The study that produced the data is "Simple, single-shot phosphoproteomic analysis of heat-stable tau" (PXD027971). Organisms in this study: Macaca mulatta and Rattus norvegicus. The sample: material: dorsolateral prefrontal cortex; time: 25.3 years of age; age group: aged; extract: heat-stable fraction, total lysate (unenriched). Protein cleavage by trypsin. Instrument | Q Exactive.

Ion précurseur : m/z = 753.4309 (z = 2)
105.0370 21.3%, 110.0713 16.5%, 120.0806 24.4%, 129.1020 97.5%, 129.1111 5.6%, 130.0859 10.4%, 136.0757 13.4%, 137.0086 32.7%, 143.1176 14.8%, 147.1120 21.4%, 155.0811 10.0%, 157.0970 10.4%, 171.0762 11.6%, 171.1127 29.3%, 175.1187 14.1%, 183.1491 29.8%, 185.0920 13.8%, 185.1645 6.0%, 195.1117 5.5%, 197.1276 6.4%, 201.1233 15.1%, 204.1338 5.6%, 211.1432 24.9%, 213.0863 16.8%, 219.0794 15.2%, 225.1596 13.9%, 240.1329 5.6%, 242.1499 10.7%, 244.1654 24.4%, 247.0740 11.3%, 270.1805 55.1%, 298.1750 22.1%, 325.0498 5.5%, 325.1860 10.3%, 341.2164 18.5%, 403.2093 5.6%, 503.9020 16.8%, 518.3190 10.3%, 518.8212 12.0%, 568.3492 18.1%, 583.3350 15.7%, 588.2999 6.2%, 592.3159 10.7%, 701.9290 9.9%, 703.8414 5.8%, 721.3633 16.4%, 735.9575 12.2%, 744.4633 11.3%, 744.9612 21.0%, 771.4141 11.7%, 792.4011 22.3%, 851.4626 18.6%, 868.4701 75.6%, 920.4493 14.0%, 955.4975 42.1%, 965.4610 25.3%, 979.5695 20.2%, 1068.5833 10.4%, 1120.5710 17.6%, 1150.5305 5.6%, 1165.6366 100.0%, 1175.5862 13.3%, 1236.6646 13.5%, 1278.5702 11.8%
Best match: GLVAPISPGPLTPMR
Confidence: 0.99
Calculated mass: 1504.8436 Da
Precursor error: +2.4 ppm
Matched intensity: 34%
Bonds covered: 9 of 14
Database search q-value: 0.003
Neutral mass: 1504.847 Da
Order not fixed by the main ion series: G1-L2, G9-T12, P13-M14
Identified fragments: 1165.6366: y11, 868.4701: y8, 270.1805: b3, 955.4975: y9, 171.1127: b2, 298.1750: internal PIS, 341.2164: b4, 143.1176: a2, 175.1187: y1, 1236.6646: y12, 771.4141: y7, 1068.5833: y10, 403.2093: y3